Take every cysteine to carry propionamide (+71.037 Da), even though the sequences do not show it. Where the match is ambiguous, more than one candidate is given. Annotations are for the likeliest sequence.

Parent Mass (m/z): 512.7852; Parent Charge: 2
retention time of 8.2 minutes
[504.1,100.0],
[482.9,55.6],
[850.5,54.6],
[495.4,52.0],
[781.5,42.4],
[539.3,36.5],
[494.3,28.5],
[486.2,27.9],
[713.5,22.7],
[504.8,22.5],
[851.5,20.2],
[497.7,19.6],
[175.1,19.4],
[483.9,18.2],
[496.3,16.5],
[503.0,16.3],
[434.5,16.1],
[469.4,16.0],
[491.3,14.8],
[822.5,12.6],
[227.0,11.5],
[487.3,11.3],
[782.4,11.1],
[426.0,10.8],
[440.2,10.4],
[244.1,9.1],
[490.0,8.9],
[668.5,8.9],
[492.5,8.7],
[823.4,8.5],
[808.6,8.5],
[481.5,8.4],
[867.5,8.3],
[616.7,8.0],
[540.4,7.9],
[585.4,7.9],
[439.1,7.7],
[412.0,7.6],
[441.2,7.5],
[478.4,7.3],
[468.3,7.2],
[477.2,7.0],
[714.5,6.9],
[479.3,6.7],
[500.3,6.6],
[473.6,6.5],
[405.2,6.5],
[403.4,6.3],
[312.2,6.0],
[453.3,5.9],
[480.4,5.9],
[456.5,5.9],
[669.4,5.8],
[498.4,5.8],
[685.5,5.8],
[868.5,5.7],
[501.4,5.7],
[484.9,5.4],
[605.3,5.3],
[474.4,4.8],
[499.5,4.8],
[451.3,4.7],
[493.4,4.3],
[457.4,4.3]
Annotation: 175.1 -> y1+, 312.2 -> y2+, 440.2 -> y3+, 539.3 -> y4+, 668.5 -> y5+, 781.5 -> y6+, 244.1 -> b2+, 486.2 -> b4+, 585.4 -> b5+, 713.5 -> b6+, 850.5 -> b7+, 426.0 -> b7++, 468.3 -> b4-H2O+, 822.5 -> a7+, 469.4 -> y7++ or b4-NH3+, 504.1 -> precursor-H2O++, 487.3 -> b4+ 13C, 540.4 -> y4+ 13C, 714.5 -> b6+ 13C, 782.4 -> y6+ 13C, 851.5 -> b7+ 13C
Peptide call: SRLEVQHR, probability 0.99
Chemical formula: C42H73N17O13
Theoretical neutral mass: 1023.5574 Da
Precursor error: -1.5 ppm
Explained intensity: 48%
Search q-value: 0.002
Order taken from the database: S1-R2

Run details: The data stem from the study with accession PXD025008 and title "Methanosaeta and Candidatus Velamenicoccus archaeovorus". Experimental condition: run type: fraction series; organism: Methanosaeta and Candidatus Velamenicoccus archaeovorus (enrichment culture); material: cells; medium: methanogenic medium with limonene as carbon source; extract: 10 000 S pellet (10kS cells); fraction: gel slice 04. Protein cleavage by trypsin. The spectra come from LTQ Orbitrap Velos, and fragmentation was by CID. MS2 resolution: low (0.5 m/z tolerance).